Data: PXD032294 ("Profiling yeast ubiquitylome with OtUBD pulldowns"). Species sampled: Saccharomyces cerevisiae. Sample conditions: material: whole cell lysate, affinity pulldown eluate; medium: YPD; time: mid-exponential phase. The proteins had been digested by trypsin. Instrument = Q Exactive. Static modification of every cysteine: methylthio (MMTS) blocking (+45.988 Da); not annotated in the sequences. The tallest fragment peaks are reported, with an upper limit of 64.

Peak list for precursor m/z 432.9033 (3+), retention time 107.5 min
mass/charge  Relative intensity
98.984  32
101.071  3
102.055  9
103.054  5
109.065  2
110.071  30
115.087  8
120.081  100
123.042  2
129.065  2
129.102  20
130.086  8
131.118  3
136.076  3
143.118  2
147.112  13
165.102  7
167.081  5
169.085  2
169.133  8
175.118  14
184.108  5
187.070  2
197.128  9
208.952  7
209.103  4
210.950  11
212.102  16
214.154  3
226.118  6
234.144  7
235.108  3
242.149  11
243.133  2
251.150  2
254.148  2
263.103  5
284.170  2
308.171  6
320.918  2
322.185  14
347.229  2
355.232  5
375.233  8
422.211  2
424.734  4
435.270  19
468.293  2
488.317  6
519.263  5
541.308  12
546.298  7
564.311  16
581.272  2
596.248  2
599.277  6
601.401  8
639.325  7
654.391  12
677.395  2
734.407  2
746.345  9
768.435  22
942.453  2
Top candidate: IQLPVFGEEHK
Posterior probability: 99%
Alternatives: none
Modifications: none | Molecular formula: C60H93N15O17 | Monoisotopic mass: 1295.6874 Da | Matched intensity: 39% | Cleavages seen: 6 of 10 | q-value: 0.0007 | Species: Saccharomyces cerevisiae | Neutral mass: 1295.688 Da
Annotated peaks: {"101.071": "imm. Q", "102.055": "imm. E", "110.071": "imm. H", "120.081": "imm. F", "129.102": "y(1)-H2O", "130.086": "y(1)-NH3", "147.112": "y(1)", "214.154": "a(2)", "242.149": "b(2)", "284.170": "y(2)", "355.232": "b(3)", "581.272": "y(5)-H2O", "599.277": "y(5)", "746.345": "y(6)", "942.453": "y(8)"}